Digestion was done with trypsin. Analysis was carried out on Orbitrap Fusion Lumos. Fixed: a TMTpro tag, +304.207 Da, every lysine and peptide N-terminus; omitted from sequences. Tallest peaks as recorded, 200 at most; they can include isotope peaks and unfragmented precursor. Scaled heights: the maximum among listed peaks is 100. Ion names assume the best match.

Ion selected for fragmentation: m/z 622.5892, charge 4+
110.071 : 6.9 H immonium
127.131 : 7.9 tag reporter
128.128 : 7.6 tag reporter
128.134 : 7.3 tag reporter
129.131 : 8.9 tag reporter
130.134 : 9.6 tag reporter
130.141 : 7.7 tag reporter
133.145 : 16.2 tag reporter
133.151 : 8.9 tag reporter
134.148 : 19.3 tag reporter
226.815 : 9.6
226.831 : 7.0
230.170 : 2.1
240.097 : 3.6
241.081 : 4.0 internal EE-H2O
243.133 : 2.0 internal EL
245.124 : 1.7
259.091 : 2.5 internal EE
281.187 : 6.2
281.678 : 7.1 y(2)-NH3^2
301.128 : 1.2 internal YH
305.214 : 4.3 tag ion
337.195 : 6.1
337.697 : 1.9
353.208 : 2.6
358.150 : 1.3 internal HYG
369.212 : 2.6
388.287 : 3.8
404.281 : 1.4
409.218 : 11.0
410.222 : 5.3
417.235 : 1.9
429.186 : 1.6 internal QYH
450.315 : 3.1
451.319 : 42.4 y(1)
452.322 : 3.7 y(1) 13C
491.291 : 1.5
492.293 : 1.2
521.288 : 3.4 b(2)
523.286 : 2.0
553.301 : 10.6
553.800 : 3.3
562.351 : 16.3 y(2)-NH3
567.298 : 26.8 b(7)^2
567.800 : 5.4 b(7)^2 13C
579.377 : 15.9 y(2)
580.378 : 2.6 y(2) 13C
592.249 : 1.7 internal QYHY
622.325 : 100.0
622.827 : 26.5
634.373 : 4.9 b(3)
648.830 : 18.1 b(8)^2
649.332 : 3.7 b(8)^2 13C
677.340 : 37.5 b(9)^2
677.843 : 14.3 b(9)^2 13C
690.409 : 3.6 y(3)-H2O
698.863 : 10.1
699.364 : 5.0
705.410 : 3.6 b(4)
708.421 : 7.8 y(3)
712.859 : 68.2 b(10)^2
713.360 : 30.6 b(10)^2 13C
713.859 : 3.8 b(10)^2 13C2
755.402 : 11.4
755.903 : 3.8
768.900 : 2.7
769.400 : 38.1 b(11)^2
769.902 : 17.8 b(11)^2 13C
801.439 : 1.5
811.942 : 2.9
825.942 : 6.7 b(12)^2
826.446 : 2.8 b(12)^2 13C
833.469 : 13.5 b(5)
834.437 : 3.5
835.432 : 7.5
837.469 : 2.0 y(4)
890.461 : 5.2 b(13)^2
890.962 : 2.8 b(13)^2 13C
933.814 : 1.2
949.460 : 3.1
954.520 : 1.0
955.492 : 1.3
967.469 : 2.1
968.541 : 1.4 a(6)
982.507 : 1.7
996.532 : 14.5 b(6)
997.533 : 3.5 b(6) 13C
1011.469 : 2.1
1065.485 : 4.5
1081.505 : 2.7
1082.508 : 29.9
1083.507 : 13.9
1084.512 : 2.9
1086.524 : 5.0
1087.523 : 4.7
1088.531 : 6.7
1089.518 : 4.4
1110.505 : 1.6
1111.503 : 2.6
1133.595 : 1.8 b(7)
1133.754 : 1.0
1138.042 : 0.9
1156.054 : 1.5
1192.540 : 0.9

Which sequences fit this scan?
SELAQYHYGALLEEQK, probability 0.99

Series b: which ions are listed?
b2, b3, b4, b5, b6, b7, b8, b9, b10, b11, b12 and b13.

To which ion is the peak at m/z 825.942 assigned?
Peak at m/z 825.942, assigned b(12)^2: the first 12 residues (SELAQYHYGALL), charge 2+.

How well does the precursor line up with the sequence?
The calculated m/z equals 622.5898; accordingly, the error equals -1.0 ppm.

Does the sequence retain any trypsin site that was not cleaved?
There are none.